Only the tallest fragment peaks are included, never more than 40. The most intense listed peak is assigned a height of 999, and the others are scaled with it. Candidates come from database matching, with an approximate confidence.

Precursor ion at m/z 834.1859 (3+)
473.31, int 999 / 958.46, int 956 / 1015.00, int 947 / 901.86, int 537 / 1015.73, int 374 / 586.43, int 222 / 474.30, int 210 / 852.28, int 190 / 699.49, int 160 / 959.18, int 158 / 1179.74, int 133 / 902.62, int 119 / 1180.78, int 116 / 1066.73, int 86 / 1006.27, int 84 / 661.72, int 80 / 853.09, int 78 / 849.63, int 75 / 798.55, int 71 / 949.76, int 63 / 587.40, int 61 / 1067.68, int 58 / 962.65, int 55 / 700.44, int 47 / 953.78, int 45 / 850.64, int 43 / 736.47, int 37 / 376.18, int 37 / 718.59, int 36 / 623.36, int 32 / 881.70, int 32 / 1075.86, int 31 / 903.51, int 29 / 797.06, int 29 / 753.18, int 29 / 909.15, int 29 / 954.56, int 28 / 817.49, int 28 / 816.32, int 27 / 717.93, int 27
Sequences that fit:
#1 LLGGVTIAQGGVLPNIQAVLLPK[TMT6plex] - probable, 90%
Modified residues: a TMT 6/10/11-plex tag on K23; Formula: C113[13C]4H203N28[15N]O30; Theoretical neutral mass: 2499.5355 Da; Precursor mass error: +0.1 ppm; Intensity explained: 77%; Backbone bonds with an ion: 7 of 22; Neutral mass: 2499.536 Da; Stretches of unproven order: L1-V12, P14-A18
Peak annotations: y1 at 376.18, y2 at 473.31, y2+i at 474.30, y3 at 586.43, y3+i at 587.40, y10²⁺ at 661.72, y4 at 699.49, y4+i at 700.44, y11²⁺ at 717.93, y5 at 798.55, b18²⁺ at 852.28, b19²⁺ at 901.86, b20²⁺ at 958.46, b21²⁺ at 1015.00, b12 at 1066.73, b12+i at 1067.68, b13 at 1179.74, b13+i at 1180.78

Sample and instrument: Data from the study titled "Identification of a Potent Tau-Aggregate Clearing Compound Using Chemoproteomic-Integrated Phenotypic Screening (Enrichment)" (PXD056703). Sample origin: Homo sapiens. Sample conditions: strain: SH-SY5Y; material: cell lysate; extract: streptavidin enrichment of probe-labelled proteins. The digesting enzyme was trypsin. Instrument: Orbitrap Fusion Lumos; fragmentation: CID. Low-resolution MS/MS; allow 0.5 m/z on fragment masses.